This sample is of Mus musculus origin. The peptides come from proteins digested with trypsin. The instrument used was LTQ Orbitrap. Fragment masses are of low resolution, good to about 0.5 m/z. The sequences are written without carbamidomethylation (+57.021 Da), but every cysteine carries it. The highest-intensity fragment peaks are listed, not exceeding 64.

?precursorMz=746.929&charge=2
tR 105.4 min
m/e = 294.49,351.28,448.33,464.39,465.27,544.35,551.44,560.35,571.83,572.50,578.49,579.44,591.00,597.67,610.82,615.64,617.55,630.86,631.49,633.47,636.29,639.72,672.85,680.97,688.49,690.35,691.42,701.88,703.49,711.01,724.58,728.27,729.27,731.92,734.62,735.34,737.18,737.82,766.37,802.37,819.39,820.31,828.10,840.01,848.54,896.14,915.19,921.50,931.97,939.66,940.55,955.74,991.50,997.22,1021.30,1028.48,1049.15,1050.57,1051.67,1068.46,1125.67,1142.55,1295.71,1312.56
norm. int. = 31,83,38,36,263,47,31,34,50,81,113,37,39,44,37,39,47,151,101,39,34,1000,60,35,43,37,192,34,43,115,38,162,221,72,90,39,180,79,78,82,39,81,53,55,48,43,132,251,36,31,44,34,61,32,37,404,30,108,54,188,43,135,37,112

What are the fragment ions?
351.28 -> y3, 448.33 -> y4-NH3, 465.27 -> y4, 544.35 -> a5, 560.35 -> y5-H2O, 572.50 -> b5, 578.49 -> y5, 579.44 -> y5 M+1, 630.86 -> y11-H2O²⁺, 639.72 -> y11²⁺, 691.42 -> y6, 802.37 -> b7, 820.31 -> y7, 915.19 -> b8, 921.50 -> y8, 1028.48 -> b9, 1050.57 -> y9-H2O, 1068.46 -> y9, 1125.67 -> b10-NH3, 1142.55 -> b10, 1295.71 -> b12-NH3, 1312.56 -> b12

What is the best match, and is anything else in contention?
VDPLFTELLNGIR(+6.02)
Confidence: 0.99

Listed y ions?
y3, y4, y5, y6, y7, y8, y9 and y11.

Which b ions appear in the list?
b5, b7, b8, b9, b10 and b12.